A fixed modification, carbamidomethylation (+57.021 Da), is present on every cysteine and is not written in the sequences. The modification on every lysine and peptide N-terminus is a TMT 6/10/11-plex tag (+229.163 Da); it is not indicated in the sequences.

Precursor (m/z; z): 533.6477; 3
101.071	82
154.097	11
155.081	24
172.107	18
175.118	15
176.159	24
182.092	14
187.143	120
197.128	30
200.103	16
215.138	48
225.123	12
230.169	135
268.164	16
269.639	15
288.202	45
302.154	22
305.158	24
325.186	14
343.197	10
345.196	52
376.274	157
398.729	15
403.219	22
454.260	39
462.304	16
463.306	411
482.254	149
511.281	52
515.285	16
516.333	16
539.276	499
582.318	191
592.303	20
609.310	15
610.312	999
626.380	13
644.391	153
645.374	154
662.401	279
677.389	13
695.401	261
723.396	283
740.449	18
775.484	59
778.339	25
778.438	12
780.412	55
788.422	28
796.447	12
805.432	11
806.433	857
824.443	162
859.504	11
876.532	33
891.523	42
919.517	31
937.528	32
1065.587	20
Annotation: 101.071: Q immonium, 172.107: int. QA-CO, 187.143: int. IT-CO, 197.128: int. IT-H2O, 200.103: int. QA, 215.138: int. IT, 230.169: tag ion, 325.186: int. TIQ-H2O, 343.197: int. TIQ, 345.196: b1, 376.274: y1, 454.260: a2, 463.306: y2, 482.254: b2, 511.281: a3, 516.333: y3-H2O, 539.276: b3, 582.318: a4, 592.303: b4-H2O, 610.312: b4, 644.391: y4-H2O, 645.374: y4-NH3, 662.401: y4, 695.401: a5, 723.396: b5, 775.484: y5, 796.447: a6, 806.433: b6-H2O, 824.443: b6, 859.504: y6-NH3, 876.532: y6, 919.517: b7-H2O, 937.528: b7, 1065.587: b8
Candidate: DHGAITIQASK
Reliability: 99%
Mods: only the fixed ones
Formula: C64[13C]8H121N17[15N]2O21
Mass error: +1.2 ppm
Matched intensity: 91%
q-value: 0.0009
Protein: Profilin (NEMVEDRAFT_v1g246711, A7SQ65)
Taxon: Nematostella vectensis
Order not shown by the fragments: none

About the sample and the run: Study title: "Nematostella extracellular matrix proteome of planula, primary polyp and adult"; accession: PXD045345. The sample was obtained from Nematostella vectensis. Sample details: material: decellularized mesoglea (extracellular matrix). Cleavage enzyme: trypsin. Instrument | Q Exactive.